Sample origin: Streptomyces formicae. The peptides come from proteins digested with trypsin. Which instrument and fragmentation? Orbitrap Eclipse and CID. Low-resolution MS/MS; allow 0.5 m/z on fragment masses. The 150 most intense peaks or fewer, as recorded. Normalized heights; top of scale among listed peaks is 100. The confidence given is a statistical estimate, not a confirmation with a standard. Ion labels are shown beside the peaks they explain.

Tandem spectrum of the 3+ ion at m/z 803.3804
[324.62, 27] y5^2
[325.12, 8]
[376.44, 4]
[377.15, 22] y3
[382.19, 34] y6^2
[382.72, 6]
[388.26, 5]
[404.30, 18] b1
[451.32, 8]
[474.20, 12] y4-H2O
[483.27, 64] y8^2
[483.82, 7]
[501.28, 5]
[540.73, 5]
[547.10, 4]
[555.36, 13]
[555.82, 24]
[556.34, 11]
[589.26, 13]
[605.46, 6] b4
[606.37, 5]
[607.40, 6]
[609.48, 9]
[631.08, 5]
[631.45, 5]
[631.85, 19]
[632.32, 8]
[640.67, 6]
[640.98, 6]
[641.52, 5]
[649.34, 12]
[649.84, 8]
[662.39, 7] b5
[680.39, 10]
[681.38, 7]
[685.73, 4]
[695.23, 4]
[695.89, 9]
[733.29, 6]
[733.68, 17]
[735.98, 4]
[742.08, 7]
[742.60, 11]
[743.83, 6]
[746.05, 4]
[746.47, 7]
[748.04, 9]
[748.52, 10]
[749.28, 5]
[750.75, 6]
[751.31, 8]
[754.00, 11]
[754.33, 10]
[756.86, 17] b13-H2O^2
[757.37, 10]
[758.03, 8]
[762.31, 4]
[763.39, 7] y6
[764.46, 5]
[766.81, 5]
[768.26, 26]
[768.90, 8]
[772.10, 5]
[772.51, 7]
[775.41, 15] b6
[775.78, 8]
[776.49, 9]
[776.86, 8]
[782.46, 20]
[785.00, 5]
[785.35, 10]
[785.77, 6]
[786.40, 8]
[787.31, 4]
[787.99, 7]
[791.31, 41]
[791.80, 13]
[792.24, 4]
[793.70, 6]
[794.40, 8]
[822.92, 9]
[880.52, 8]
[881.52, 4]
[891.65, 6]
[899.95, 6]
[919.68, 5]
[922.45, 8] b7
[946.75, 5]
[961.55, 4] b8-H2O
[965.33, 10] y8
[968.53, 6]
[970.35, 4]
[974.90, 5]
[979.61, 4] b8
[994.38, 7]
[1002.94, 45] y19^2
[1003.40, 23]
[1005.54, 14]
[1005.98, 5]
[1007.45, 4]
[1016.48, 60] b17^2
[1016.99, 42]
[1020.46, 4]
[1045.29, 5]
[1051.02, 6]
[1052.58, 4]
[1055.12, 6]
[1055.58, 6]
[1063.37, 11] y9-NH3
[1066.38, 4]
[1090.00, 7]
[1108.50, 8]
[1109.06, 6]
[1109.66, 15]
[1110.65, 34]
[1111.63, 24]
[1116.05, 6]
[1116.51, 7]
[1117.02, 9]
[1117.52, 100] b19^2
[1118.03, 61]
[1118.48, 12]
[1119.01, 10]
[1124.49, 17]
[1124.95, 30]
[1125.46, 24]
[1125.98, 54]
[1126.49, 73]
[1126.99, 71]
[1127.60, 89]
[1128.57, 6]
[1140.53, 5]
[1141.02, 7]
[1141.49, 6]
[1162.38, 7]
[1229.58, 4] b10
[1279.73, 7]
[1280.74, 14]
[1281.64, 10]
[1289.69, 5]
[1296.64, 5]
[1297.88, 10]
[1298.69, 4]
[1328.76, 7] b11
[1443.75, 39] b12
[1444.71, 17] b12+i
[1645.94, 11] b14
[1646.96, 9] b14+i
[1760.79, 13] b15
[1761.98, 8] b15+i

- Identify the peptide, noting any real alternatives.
  (tmtpro)-VGGSGLFGSYVDSDDRDSDR
Est. probability: 0.99

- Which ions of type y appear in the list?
  y3, y5, y6, y8 and y19.

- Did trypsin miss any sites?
  After R16; 1 in total.